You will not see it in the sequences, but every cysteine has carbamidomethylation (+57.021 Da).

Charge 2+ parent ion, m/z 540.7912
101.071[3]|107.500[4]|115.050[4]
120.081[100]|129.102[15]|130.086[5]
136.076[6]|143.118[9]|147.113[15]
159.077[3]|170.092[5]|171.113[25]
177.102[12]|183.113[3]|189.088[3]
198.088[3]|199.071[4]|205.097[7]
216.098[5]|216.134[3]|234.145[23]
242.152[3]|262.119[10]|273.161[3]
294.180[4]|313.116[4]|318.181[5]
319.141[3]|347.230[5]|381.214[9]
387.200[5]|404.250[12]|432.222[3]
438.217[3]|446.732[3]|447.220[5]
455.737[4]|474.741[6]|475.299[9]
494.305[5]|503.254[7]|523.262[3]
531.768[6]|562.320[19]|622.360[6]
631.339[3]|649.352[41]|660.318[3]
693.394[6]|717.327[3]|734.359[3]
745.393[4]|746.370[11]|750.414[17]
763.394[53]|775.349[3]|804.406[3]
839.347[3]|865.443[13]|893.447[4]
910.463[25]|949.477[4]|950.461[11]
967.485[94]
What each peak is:
120.081	Imm-F
129.102	y(1)-H2O
130.086	y(1)-NH3
143.118	a(2)
147.113	y(1)
159.077	internal SA
171.113	b(2)
177.102	internal GF-CO
205.097	internal GF
216.134	y(2)-H2O
234.145	y(2)
242.152	internal AGI
262.119	internal FN
318.181	b(3)
319.141	internal GFN
347.230	y(3)
404.250	y(4)
432.222	b(4)
446.732	y(9)-H2O(2+)
447.220	y(9)-NH3(2+)
455.737	y(9)(2+)
562.320	y(6)
631.339	y(7)-H2O
649.352	y(7)
717.327	b(8)-NH3
746.370	y(8)-NH3
763.394	y(8)
910.463	y(9)
949.477	y(10)-H2O
950.461	y(10)-NH3
967.485	y(10)
Best hit: IGFNSSAGISK, highly likely
Mods: none; Calculated mass: 1079.5611 Da; Precursor error: +6.2 ppm; Backbone bonds with an ion: 9 of 10; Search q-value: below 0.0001
Another precursor seems to contribute: GGTDGAQLSFK/2 at m/z 540.77, with b(2) 115.050, b(3) 216.098, y(2) 294.180, y(3) 381.214, y(5) 622.360, y(6) 693.394, y(7) 750.414, y(8) 865.443

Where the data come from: The digestion used trypsin. MS2 spectra: HCD, acquired on Orbitrap Exploris 480.